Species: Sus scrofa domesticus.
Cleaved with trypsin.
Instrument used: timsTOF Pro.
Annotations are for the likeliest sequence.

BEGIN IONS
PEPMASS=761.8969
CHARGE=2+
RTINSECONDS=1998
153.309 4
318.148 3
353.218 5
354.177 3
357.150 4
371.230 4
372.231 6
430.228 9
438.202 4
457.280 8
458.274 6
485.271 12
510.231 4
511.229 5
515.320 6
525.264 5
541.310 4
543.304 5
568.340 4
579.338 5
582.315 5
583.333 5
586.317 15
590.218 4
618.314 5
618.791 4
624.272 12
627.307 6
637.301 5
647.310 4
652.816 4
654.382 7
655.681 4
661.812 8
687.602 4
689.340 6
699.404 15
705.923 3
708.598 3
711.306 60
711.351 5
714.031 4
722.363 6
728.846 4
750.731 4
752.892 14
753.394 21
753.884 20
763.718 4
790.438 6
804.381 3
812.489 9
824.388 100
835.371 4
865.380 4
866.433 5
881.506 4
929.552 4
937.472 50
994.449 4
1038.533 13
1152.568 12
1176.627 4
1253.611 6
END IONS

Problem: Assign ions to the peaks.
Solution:
ion	m/z
y7	824.388
y6	711.306
y8	937.472
precursor-H2O++ iso1	753.394
b6	586.317
b7	699.404
precursor-H2O++	752.892
y9	1038.533
b5	485.271
y10	1152.568
y5	624.272
b8	812.489
int(TNTI)	430.228
a5	457.280
y11	1253.611
y11++	627.307
b4-H2O	353.218
b9-H2O	881.506
y4	510.231
b11	1176.627
b4	371.230
y11-NH3++	618.791

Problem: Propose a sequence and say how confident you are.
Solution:
1. LGVTNTIISNYDGR | near certain

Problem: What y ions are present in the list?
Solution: y4, y5, y6, y7, y8, y9, y10 and y11.

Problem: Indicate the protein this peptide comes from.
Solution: Nucleolar protein 1 (A0A8D0RRA3), residues 435 to 448 (other genes whose proteins hold it: 1).

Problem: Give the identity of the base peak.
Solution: The peak at m/z 824.388 comes from y7, that is, the last 7 residues (ISNYDGR), charge 1+.